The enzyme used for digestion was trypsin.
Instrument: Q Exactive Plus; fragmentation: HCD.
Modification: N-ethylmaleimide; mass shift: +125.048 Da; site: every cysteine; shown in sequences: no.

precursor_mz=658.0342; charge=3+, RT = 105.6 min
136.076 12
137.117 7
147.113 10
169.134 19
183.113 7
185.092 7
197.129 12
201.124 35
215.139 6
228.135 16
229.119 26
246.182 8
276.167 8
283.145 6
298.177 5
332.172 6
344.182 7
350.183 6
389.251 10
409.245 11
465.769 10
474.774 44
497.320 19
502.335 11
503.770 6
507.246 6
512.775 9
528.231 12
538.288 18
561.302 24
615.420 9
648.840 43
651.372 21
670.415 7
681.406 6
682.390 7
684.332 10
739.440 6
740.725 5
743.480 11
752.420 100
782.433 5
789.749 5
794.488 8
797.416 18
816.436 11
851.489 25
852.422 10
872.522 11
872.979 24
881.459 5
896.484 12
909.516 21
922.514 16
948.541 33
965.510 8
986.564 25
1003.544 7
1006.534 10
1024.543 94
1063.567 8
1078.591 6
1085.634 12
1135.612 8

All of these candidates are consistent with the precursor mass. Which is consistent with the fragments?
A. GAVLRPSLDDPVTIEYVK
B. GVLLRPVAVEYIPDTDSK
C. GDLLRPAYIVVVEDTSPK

A fits best.

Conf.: 99%
Fragment ions:
136.076,imm. Y
147.113,y1
169.134,internal PV-CO
183.113,internal SL-H2O
185.092,internal PS
197.129,internal PV
201.124,internal SL
215.139,internal TI
228.135,b3
229.119,internal LD
246.182,y2
298.177,internal PSL
344.182,internal TIE
409.245,y3
465.769,y8-H2O 2+
474.774,y8 2+
497.320,b5
503.770,b10-H2O 2+
507.246,internal TIEY
512.775,b10 2+
528.231,internal PSLDD
538.288,y4
561.302,b11 2+
651.372,y5
681.406,b7
752.420,y6
794.488,b8
816.436,y14 2+
851.489,y7
872.979,y15 2+
909.516,b9
922.514,y16 2+
948.541,y8
1006.534,b10-H2O
1024.543,b10
1063.567,y9